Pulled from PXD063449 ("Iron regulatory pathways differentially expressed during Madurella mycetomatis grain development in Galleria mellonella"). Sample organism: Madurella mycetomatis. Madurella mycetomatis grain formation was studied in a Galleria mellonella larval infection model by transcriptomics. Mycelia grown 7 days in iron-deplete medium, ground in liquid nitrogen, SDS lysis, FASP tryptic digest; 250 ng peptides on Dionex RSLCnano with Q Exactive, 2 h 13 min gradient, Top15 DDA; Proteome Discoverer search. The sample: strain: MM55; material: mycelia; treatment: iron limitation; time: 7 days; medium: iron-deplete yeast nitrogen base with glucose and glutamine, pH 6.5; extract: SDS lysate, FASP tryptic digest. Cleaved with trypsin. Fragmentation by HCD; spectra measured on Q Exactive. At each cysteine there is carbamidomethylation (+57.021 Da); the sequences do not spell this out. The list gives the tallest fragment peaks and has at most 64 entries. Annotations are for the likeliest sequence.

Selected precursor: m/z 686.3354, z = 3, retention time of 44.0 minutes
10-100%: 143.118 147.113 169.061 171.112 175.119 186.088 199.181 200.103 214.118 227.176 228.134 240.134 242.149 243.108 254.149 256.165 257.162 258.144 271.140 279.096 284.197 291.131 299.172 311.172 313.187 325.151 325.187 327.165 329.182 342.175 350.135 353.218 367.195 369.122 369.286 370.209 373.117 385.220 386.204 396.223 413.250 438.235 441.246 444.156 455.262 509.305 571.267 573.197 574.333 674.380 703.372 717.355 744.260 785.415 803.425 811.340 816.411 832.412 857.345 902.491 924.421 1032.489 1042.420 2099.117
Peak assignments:
147.113  y1
674.380  y6
803.425  y7
902.491  y8
186.088  b2
299.172  b3
396.223  b4
1042.420  b10
257.162  y2-H2O
258.144  y2-NH3
385.220  y3-H2O
386.204  y3-NH3
329.182  y6-NH3(2+)
785.415  y7-H2O
169.061  b2-NH3
370.209  internal-IQQ
373.117  internal-PCD
444.156  internal-PCDA
573.197  internal-PCDAE
Shortlist: {"GQIPCDAEGNLVEGTIQQK": "90%"}
Elemental formula: C85H141N25O32S | Monoisotopic mass: 2055.9895 Da | Error: -2.5 ppm | Share of listed intensity explained: 36% | Bonds covered: 8 of 18 | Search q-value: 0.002 | Order taken from the database: G1-Q2, C5-N10, G14-Q18